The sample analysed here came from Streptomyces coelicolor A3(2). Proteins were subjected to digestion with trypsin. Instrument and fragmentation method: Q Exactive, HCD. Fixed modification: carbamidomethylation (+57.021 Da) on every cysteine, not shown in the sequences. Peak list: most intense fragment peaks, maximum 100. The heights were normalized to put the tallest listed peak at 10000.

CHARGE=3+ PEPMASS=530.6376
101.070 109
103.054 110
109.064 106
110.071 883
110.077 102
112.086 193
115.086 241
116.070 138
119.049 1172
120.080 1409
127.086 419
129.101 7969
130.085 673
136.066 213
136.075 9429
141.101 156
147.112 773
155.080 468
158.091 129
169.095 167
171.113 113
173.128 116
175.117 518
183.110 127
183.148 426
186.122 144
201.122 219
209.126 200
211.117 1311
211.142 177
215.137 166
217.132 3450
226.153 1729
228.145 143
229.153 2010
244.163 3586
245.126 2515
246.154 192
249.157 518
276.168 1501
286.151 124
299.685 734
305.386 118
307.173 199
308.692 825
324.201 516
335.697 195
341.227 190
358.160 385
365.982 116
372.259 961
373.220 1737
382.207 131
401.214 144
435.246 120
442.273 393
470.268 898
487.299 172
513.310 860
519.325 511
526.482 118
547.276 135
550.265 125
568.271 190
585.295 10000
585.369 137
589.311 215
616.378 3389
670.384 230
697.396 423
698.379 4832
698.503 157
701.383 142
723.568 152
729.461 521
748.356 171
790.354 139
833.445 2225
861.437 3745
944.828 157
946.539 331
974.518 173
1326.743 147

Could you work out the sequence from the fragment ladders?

The precursor has m/z 530.6376 and charge 3+, which gives a neutral mass of 1588.891 Da.

y ions in order from the C-terminus, measured from water plus a proton (19.018):
y1 147.112: +128.094 = K
y2 244.163: +97.051 = P
y3 372.259: +128.096 = K
y4 519.325: +147.066 = F
y5 616.378: +97.053 = P
y6 729.461: +113.083 = L/I
From the final y ion to the whole peptide (MH+): 860.44 = an unassigned stretch

b-ion series, N-terminus onward, starting at 1.007 (a proton):
b2 228.145: +227.138 = perhaps A + R, or L/I + N, or Q + V (order unknown)
b3 341.227: +113.082 = L/I
b4 470.268: +129.041 = E
b5 585.295: +115.027 = D
b6 698.379: +113.084 = L/I
b7 861.437: +163.058 = Y
b8 974.518: +113.081 = L/I

That gives <227.138>LEDLYLPFKPK; these steps do not settle the rest. Each L may be isoleucine.

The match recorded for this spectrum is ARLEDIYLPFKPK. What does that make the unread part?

AR weighs 227.138, for the gap of 227.138.
Total: 1588.898 Da calculated, 1588.891 Da from the precursor.

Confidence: 99%
Annotated peaks:
112.09  imm R-NH3
120.08  imm F
129.10  y1-H2O
130.09  y1-NH3
136.08  imm Y
147.11  y1
183.15  int(LP-CO)
211.12  b2-NH3
211.14  int(LP)
217.13  int(PF-CO)
226.15  y2-H2O
228.15  b2
244.16  y2
245.13  int(PF)
276.17  int(FK)
308.69  y5 2+
324.20  b3-NH3
341.23  b3
358.16  int(LED)
372.26  y3
373.22  int(PFK)
442.27  a4
470.27  b4
519.33  y4
568.27  b5-NH3
585.30  b5
616.38  y5
670.38  a6
698.38  b6
729.46  y6
833.45  a7
861.44  b7
974.52  b8